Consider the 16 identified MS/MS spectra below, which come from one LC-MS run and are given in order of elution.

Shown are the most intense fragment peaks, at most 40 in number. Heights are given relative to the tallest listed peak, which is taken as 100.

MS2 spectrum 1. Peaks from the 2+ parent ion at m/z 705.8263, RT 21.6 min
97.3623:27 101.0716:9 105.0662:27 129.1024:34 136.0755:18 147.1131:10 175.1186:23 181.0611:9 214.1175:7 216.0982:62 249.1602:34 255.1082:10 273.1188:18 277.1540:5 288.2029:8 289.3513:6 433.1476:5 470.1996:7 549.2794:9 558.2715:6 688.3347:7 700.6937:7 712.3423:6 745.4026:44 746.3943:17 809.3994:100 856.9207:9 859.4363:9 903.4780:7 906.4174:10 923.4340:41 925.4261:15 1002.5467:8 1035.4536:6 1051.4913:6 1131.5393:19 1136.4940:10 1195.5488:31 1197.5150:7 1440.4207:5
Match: SQGSQNPYNM[Oxidation]IR, probability 0.99
Matched intensity: 59%
Precursor neutral mass: 1409.638 Da
Peak assignments:
ion	m/z
immonium Q	101.07
immonium Y	136.08
y1+	175.12
b2+	216.10
b3-H2O+	255.11
b3+	273.12
y2+	288.20
b5-H2O+	470.20
y4+	549.28
y5+	712.34
y6-CH4SO+	745.40
y6+	809.40
y7-CH4SO+	859.44
y7-NH3+	906.42
y7+	923.43
y8+	1051.49
y10+	1195.55

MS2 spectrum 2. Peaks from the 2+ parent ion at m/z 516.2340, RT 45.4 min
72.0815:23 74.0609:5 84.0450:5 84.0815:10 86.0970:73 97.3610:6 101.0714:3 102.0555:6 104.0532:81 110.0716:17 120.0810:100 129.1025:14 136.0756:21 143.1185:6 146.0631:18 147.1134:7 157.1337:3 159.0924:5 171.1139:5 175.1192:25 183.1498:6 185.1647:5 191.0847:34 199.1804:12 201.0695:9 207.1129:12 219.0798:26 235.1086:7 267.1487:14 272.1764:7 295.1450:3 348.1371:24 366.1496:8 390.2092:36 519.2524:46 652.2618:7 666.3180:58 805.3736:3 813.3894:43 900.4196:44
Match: MSFFEGSAR, probability 0.99
Matched intensity: 69%
Precursor neutral mass: 1030.453 Da
Peak assignments:
ion	m/z
immonium E-H2O	84.05
immonium E	102.06
immonium M	104.05
immonium F	120.08
y1+	175.12
a2+	191.08
b2-H2O+	201.07
internal SF-CO	207.11
b2+	219.08
internal SF	235.11
internal FF-CO	267.15
internal FF	295.15
b3-H2O+	348.14
b3+	366.15
y4+	390.21
y5+	519.25
y6+	666.32
y7+	813.39
y8+	900.42

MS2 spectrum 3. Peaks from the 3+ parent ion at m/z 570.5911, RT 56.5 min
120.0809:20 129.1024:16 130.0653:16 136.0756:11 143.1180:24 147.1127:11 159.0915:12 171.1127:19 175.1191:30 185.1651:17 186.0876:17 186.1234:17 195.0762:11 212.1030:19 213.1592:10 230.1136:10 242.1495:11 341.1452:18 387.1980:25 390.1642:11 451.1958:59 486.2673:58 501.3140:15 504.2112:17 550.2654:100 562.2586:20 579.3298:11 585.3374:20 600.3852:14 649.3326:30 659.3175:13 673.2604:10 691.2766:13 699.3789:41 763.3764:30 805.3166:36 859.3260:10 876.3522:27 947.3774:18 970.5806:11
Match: NPEYWDAANVVM[Oxidation]ER, probability 0.99
Matched intensity: 69%
Precursor neutral mass: 1708.751 Da
Peak assignments:
ion	m/z
immonium Y	136.08
immonium W	159.09
y1+	175.12
internal AN	186.09
b2-NH3+	195.08
b2+	212.10
b3+	341.15
y3-CH4SO+	387.20
internal PEY	390.16
y3+	451.20
y4-CH4SO+	486.27
b4+	504.21
y4+	550.27
y5-CH4SO+	585.34
y5+	649.33
b5-NH3+	673.26
internal PEYWD	691.28
y6-CH4SO+	699.38
y6+	763.38
b6+	805.32
b7-NH3+	859.33
b7+	876.35

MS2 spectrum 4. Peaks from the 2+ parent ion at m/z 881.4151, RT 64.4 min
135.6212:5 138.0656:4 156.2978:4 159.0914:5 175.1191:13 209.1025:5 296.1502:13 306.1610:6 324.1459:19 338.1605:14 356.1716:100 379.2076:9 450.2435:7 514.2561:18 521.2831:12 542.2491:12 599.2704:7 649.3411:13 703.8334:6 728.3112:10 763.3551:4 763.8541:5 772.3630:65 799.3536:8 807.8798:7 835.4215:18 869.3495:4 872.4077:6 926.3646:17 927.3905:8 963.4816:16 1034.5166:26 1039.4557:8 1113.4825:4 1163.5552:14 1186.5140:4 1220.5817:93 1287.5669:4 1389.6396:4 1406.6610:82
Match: FAHWGEAQWQAAGFR, probability 0.99
Matched intensity: 90%
Precursor neutral mass: 1760.816 Da
Peak assignments:
ion	m/z
immonium W	159.09
y1+	175.12
internal AH	209.10
internal HW-CO	296.15
internal HW	324.15
b3-H2O+	338.16
b3+	356.17
y3+	379.21
y4+	450.24
a4+	514.26
y5+	521.28
b4+	542.25
b5+	599.27
y6+	649.34
y12++	703.83
b6+	728.31
y13-H2O++	763.36
y13-NH3++	763.85
y13++	772.36
b7+	799.35
y14++	807.88
y7+	835.42
parent-H2O++	872.41
y8+	963.48
y9+	1034.52
b9+	1113.48
y10+	1163.56
y11+	1220.58
y12-NH3+	1389.64
y12+	1406.66

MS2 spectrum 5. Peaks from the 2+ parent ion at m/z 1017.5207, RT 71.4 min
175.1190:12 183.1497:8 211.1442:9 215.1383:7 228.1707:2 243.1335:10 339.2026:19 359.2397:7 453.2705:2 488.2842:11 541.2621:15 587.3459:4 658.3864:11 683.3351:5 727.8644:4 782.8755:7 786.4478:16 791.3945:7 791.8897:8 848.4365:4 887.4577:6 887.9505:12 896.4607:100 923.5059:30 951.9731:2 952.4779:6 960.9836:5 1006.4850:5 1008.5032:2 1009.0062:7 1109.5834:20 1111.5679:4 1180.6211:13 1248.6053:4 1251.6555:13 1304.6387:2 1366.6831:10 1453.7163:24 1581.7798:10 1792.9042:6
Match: LEPLQSDAAWHQAVEAIR, probability 0.99
Matched intensity: 92%
Precursor neutral mass: 2033.027 Da
Peak assignments:
ion	m/z
y1+	175.12
internal PL-CO	183.15
internal PL	211.14
a2+	215.14
b2+	243.13
internal PLQ	339.20
y3+	359.24
b4+	453.27
y4+	488.28
internal PLQSD	541.26
y5+	587.35
y6+	658.39
y14-NH3++	782.88
y7+	786.45
y14++	791.39
y14++ iso1	791.89
y16-H2O++	887.46
y16-NH3++	887.95
y16++	896.46
y8+	923.51
y17-H2O++	951.97
y17-NH3++	952.48
y17++	960.98
parent-NH3++	1009.01
y9+	1109.58
y10+	1180.62
b11+	1248.61
y11+	1251.66
y12+	1366.68
y13+	1453.72
y14+	1581.78

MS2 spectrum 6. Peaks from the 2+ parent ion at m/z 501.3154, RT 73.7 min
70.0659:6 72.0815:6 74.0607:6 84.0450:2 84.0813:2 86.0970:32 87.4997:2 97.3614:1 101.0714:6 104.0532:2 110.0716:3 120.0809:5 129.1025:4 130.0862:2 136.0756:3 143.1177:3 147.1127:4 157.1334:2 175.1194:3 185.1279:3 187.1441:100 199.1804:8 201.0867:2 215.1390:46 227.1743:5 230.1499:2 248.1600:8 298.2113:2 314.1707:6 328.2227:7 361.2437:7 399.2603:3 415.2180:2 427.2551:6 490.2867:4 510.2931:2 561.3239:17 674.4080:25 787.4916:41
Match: TLLLAELTK, probability 0.99
Matched intensity: 88%
Precursor neutral mass: 1000.616 Da
Peak assignments:
ion	m/z
a1+	74.06
immonium E-H2O	84.05
immonium K-NH3	84.08
immonium L/I	86.10
y1-H2O+	129.10
y1-NH3+	130.09
y1+	147.11
internal LA-CO	157.13
internal LA	185.13
a2+	187.14
internal LL-CO	199.18
internal AE	201.09
b2+	215.14
internal LL	227.17
y2-H2O+	230.15
y2+	248.16
internal LLA	298.21
internal LAE	314.17
b3+	328.22
y3+	361.24
internal AELT	415.22
internal LLAE	427.26
y4+	490.29
y5+	561.32
y6+	674.41
y7+	787.49

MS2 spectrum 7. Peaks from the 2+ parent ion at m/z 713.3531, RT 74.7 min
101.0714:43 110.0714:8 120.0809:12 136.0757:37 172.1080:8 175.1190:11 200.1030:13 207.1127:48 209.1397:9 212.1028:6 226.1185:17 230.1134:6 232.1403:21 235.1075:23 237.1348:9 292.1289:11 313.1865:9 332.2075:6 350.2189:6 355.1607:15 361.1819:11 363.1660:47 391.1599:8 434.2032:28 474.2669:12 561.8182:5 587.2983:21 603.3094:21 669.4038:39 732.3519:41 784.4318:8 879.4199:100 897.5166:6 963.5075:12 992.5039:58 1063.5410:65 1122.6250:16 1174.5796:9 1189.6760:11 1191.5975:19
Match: AYQALFEEIEGR, probability 0.99
Matched intensity: 78%
Precursor neutral mass: 1424.692 Da
Peak assignments:
ion	m/z
immonium Q	101.07
immonium F	120.08
immonium Y	136.08
internal QA-CO	172.11
y1+	175.12
internal QA	200.10
a2+	207.11
y2+	232.14
b2+	235.11
internal YQ	292.13
internal QAL	313.19
y3+	361.18
b3+	363.17
b4+	434.20
y4+	474.27
y10-H2O++	587.30
y5+	603.31
y6+	732.35
y7+	879.42
y8+	992.50
y9+	1063.54
y10-NH3+	1174.58
y10+	1191.60

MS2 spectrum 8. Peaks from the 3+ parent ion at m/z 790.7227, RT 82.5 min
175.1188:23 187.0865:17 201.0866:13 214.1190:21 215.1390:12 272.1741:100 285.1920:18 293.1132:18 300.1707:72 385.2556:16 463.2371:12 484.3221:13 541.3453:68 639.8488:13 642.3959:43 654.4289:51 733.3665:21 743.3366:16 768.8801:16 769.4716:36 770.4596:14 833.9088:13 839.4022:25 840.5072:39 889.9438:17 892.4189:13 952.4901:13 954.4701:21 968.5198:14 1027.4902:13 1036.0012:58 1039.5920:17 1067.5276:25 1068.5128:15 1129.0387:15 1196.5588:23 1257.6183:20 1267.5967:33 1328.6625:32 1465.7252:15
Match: IWYEIEAHACDAQADLGVIPR, probability 0.90
Precursor neutral mass: 2369.146 Da
Peak assignments:
ion	m/z
y1+	175.12
internal EA	201.09
y2+	272.17
internal YE	293.11
b2+	300.17
y3+	385.26
b3+	463.24
y4+	484.32
y5+	541.35
y6+	654.43
y14++	733.37
y15++	768.88
y8+	840.51
y17++	889.94
y18++	954.47
y19-NH3++	1027.49
y19++	1036.00
y10+	1039.59
y20++	1129.04
y12+	1257.62
y13+	1328.66
y14+	1465.73

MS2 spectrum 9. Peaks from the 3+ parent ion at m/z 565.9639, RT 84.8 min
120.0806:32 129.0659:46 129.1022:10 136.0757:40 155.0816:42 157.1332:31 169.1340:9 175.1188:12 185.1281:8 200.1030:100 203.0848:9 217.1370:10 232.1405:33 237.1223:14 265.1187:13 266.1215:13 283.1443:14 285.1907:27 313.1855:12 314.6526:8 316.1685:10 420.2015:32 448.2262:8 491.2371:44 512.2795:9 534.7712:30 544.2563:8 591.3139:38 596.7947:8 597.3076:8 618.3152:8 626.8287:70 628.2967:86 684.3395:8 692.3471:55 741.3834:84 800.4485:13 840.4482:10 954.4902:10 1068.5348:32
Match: GAALMALNNVIHAGMGR, probability 0.99
Matched intensity: 75%
Precursor neutral mass: 1694.870 Da
Peak assignments:
ion	m/z
b2+	129.07
internal AL-CO	157.13
y1+	175.12
internal AL	185.13
b3+	200.10
internal MA	203.08
y2+	232.14
a4+	285.19
b4+	313.19
y6++	314.65
internal ALM	316.17
y4+	420.20
y5+	491.24
y10++	534.77
y11++	591.31
y12-NH3++	618.32
y12++	626.83
y6+	628.30
y13++	692.35
y7+	741.38
y8+	840.45
y9+	954.49
y10+	1068.53

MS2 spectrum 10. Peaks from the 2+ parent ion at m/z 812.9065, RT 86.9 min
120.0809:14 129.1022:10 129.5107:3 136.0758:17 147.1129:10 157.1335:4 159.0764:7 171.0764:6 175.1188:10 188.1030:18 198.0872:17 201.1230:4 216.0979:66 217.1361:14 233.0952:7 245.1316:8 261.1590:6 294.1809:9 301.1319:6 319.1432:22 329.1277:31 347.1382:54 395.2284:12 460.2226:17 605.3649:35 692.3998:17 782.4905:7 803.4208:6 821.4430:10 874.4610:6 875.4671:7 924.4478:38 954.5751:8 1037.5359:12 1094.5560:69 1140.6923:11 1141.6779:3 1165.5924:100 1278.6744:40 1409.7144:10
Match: NTMIAGLCESPLTFK, probability 0.90
Precursor neutral mass: 1623.798 Da
Peak assignments:
ion	m/z
immonium F	120.08
y1-H2O+	129.10
y1+	147.11
a2+	188.10
b2-H2O+	198.09
b2+	216.10
internal MI-CO	217.14
internal TM	233.10
internal MI	245.13
y2+	294.18
a3+	319.14
b3-H2O+	329.13
b3+	347.14
y3+	395.23
b4+	460.22
y5+	605.36
y6+	692.40
y7+	821.44
y8+	924.45
y9+	1037.54
y10+	1094.56
y11+	1165.59
y12+	1278.67
y13+	1409.71

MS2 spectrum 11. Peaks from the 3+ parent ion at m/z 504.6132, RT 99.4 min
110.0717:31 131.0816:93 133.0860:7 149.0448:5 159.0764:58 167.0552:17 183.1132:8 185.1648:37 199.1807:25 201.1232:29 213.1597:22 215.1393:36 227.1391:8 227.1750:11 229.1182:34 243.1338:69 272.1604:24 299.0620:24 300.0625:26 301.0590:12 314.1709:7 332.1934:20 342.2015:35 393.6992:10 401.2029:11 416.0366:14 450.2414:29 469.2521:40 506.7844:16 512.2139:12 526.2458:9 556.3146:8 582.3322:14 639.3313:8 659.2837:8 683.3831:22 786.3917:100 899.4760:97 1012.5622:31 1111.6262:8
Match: SALEVILCTLHAGGK, probability 0.90
Precursor neutral mass: 1510.818 Da
Peak assignments:
ion	m/z
immonium H	110.07
y3++	131.08
b2+	159.08
internal VI-CO	185.16
internal IL-CO	199.18
internal EV-CO	201.12
internal VI	213.16
internal TL	215.14
internal IL	227.18
internal EV	229.12
internal LE	243.13
b3+	272.16
internal ALE	314.17
y4+	332.19
internal LEV	342.20
y8++	393.70
b4+	401.20
y9++	450.24
y5+	469.25
y10++	506.78
y11++	556.31
y6+	582.33
y7+	683.38
y8+	786.39
y9+	899.48
y10+	1012.56
y11+	1111.63

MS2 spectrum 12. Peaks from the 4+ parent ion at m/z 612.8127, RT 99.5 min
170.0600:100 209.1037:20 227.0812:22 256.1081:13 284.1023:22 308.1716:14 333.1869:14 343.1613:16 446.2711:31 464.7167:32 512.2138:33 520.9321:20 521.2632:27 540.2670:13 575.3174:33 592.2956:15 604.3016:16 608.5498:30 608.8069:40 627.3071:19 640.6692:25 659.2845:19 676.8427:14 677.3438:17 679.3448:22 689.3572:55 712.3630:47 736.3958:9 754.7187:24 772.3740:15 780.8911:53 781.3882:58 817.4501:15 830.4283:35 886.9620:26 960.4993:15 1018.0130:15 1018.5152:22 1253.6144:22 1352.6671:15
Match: WGGLDFLVHAVAYSDKNELTGR, probability 0.99
Matched intensity: 66%
Precursor neutral mass: 2447.222 Da
Peak assignments:
ion	m/z
internal HA	209.10
internal VHA	308.17
y3+	333.19
internal GGLD	343.16
y4+	446.27
y14+++	520.93
y14+++ iso1	521.26
y5+	575.32
parent-NH3++++	608.55
y11++	627.31
y17+++	640.67
y12++	676.84
y12++ iso1	677.34
y6+	689.36
y13++	712.36
y21+++	754.72
y14-NH3++	772.37
y14++	780.89
y14++ iso1	781.39
y7+	817.45
y15++	830.43
y16++	886.96
y17++	960.50
y18++	1018.01
y18++ iso1	1018.52
y11+	1253.61
y12+	1352.67

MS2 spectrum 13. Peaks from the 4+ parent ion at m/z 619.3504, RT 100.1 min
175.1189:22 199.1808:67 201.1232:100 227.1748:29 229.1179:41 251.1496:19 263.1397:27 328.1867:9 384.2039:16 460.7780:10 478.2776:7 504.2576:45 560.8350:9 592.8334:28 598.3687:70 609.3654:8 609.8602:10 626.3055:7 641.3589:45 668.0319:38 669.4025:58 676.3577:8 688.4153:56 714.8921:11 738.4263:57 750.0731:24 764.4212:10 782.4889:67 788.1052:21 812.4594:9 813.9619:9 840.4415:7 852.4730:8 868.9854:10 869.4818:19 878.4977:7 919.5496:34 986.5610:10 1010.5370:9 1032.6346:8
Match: ILFVHQNFPAQFLHLAPALAAR, probability 0.90
Matched intensity: 52%
Precursor neutral mass: 2473.372 Da
Peak assignments:
ion	m/z
y1+	175.12
a2+	199.18
b2+	227.17
internal LH	251.15
internal FVH	384.20
y6+	598.37
y18+++	668.03
y7+	669.40
b6+	738.43
y20+++	750.07
y8+	782.49
b7+	852.47
y16++	868.99
y16++ iso1	869.48
y9+	919.55
y10+	1032.63

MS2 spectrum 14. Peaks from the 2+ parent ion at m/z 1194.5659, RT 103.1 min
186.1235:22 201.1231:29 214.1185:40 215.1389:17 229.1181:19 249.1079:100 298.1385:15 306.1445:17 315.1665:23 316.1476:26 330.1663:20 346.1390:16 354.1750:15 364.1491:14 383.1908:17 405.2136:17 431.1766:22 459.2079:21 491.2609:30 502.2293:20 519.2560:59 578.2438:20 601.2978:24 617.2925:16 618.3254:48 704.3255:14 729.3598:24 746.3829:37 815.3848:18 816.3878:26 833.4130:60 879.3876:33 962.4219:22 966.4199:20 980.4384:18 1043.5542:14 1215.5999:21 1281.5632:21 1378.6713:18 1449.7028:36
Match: NVTGFVQSPLGDYAFDTVDLTE, probability 0.99
Matched intensity: 84%
Precursor neutral mass: 2387.117 Da
Peak assignments:
ion	m/z
a2+	186.12
internal VT	201.12
b2+	214.12
internal LT	215.14
internal DL	229.12
y2+	249.11
b3-NH3+	298.14
internal TGF	306.14
b3+	315.17
internal DTV	316.15
internal DLT	330.17
internal FDT-H2O	346.14
b4-H2O+	354.18
internal FDT	364.15
internal PLGD	383.19
internal VTGF	405.21
internal DTVD	431.18
y4-H2O+	459.21
a5+	491.26
b5-NH3+	502.23
b5+	519.26
b6-NH3+	601.30
internal PLGDYA	617.29
b6+	618.33
b7-NH3+	729.36
b7+	746.38
b8-NH3+	816.39
b8+	833.41
b10+	1043.55
b12+	1215.60
b13+	1378.67
b14+	1449.70

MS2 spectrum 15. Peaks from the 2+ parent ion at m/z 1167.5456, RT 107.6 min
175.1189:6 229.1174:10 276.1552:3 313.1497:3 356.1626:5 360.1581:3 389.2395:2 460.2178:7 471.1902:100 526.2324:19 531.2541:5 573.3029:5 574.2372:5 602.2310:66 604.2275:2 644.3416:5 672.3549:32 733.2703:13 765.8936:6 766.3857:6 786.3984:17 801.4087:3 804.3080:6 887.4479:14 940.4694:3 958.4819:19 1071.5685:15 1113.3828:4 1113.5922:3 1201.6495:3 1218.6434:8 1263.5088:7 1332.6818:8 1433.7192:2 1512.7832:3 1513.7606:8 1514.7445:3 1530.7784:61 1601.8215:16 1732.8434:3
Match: [Gln->pyro-Glu]-QMIDMMAPTNFLATNPDALEK, probability 0.99
Matched intensity: 90%
Precursor neutral mass: 2333.077 Da
Peak assignments:
ion	m/z
internal ID	229.12
y2+	276.16
internal PTN	313.15
b3+	356.16
internal MID	360.16
y3+	389.24
internal PTNF	460.22
b4+	471.19
internal PTNFL	573.30
a5+	574.24
b5+	602.23
internal PTNFLA	644.34
y6+	672.35
b6+	733.27
y14++	765.89
y7+	786.40
y15++	801.41
b7+	804.31
y8+	887.45
y9-H2O+	940.47
y9+	958.48
y10+	1071.57
y11+	1218.64
b11+	1263.51
y12+	1332.68
y13+	1433.72
y14-NH3+	1513.76
y14+	1530.78
y15+	1601.82
y16+	1732.84

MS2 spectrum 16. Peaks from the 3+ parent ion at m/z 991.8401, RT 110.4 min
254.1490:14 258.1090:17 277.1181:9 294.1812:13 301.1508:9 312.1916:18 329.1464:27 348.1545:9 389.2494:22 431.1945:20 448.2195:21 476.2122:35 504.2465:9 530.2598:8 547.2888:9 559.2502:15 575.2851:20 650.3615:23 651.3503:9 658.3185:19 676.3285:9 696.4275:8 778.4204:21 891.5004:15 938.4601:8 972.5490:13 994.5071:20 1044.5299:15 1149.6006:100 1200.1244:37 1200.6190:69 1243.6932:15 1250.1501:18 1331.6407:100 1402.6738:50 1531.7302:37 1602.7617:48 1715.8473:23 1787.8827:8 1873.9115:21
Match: AGAEFVTPLTLSALAEAPCHTELFDLTR, probability 0.90
Precursor neutral mass: 2972.498 Da
Peak assignments:
ion	m/z
internal GAE	258.11
internal EF	277.12
internal TPL-H2O	294.18
a4+	301.15
internal TPL	312.19
b4+	329.15
internal AEF	348.15
y3+	389.25
a5+	448.22
b5+	476.21
a6+	547.29
b6+	575.29
y5+	651.35
b7-H2O+	658.32
b7+	676.33
y8+	994.51
y19++	1044.53
y21++	1149.60
y22++	1200.12
y22++ iso1	1200.62
y11+	1331.64
y12+	1402.67
y13+	1531.73
y14+	1602.76
y15+	1715.85
y17+	1873.91

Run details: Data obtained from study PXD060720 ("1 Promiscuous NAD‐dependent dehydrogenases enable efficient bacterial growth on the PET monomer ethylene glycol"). The sample is from Paracoccus denitrificans SD1. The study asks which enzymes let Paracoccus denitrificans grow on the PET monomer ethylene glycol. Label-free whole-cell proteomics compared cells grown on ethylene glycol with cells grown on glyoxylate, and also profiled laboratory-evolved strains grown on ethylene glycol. The sample was digested using trypsin. Tandem mass spectra were obtained on Orbitrap Exploris 480 by means of HCD fragmentation.